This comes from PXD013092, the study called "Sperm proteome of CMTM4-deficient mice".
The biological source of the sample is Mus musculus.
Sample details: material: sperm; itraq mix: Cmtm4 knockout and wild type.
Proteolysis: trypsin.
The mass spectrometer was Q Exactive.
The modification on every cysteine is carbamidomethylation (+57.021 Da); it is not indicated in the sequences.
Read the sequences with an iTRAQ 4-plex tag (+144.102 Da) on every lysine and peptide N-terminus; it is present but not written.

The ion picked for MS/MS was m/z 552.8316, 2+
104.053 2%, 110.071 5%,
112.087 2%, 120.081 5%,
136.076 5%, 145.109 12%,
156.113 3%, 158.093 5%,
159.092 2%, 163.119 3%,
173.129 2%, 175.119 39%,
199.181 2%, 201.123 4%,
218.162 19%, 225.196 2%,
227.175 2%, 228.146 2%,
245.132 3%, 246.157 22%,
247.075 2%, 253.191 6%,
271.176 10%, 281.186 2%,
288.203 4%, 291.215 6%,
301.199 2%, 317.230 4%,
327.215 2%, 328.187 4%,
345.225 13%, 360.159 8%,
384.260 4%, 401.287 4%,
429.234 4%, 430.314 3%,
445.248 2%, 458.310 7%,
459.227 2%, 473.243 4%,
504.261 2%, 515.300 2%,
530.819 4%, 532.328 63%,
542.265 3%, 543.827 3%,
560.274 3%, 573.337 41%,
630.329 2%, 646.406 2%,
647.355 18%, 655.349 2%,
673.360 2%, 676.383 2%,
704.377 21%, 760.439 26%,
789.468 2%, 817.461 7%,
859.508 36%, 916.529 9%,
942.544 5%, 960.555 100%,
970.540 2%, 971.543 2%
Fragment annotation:
y1	175.119
y2	288.203
y3	401.287
y4	532.328
y5	647.355
y6	760.439
y7	859.508
b1	246.157
b2	345.225
b3	458.310
b4	573.337
b5	704.377
b6	817.461
y1-NH3	158.093
y2-NH3	271.176
y3-NH3	384.260
y4-NH3	515.300
y5-NH3	630.329
b2-H2O	327.215
a1	218.162
a2	317.230
a3	430.314
a5	676.383
a6	789.468
precursor-H2O 2+	543.827
int. LI-CO	199.181
int. LI	227.175
int. ML	245.132
int. DM	247.075
int. VLD	328.187
int. LDM	360.159
int. VLDM	459.227
int. LDML	473.243
immonium M	104.053
immonium R-NH3	112.087
intact tag	145.109
Likeliest peptide: TVLDMLIR
Confidence: near certain
Elemental formula: C46[13C]3H89N12[15N]O13S
Theoretical neutral mass: 1103.6495 Da
Mass error: -0.7 ppm
Cleavages seen: 7 of 7
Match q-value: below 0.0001
Residues whose order the peaks leave open: none